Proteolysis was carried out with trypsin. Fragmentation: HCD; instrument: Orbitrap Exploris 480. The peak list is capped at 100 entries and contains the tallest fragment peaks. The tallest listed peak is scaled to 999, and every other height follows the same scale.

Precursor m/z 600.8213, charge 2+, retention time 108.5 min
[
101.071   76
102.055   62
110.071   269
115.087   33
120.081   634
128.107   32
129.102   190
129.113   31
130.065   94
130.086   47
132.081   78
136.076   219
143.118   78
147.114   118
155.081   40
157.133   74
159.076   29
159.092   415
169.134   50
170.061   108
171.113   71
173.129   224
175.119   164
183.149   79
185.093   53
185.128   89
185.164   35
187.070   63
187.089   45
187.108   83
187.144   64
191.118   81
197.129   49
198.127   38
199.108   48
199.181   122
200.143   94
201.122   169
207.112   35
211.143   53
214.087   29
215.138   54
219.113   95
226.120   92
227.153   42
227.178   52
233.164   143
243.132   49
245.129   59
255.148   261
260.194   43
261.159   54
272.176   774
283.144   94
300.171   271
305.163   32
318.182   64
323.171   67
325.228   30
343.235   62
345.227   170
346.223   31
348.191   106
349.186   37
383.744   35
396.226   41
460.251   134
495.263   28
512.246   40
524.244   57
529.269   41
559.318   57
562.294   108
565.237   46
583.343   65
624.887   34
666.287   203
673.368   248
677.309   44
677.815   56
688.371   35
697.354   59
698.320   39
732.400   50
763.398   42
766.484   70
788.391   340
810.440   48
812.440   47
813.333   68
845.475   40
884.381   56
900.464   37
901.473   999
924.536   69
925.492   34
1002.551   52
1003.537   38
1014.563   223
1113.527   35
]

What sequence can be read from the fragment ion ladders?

Precursor m/z = 600.8213, charge = 2+, neutral mass = 1199.628 Da.

Reading from the C-terminal end, the y series starts at water plus a proton (19.018):
y1 175.119: +156.101 = R
y3 345.227: +170.108 = perhaps A + V, or G + L/I (order unknown)
y4 460.251: +115.024 = D
y5 559.318: +99.067 = V
y6 673.368: +114.050 = N
y7 788.391: +115.023 = D
y8 901.473: +113.082 = L/I
y9 1014.563: +113.090 = L/I
How far from the last y ion to MH+? 186.07 = W

From these steps alone: WLLDNVD{170.108}R. Any L could be I.

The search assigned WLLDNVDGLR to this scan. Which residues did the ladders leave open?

GL accounts for the 170.108 gap (calc. 170.106).
Total: 1199.630 Da calculated, 1199.628 Da from the precursor.

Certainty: very high, 99%
Identified fragments:
mz,ion
129.113,imm R
159.092,imm W
175.119,y1
272.176,a2
300.171,b2
345.227,y3
460.251,y4
559.318,y5
673.368,y6
788.391,y7
901.473,y8
1014.563,y9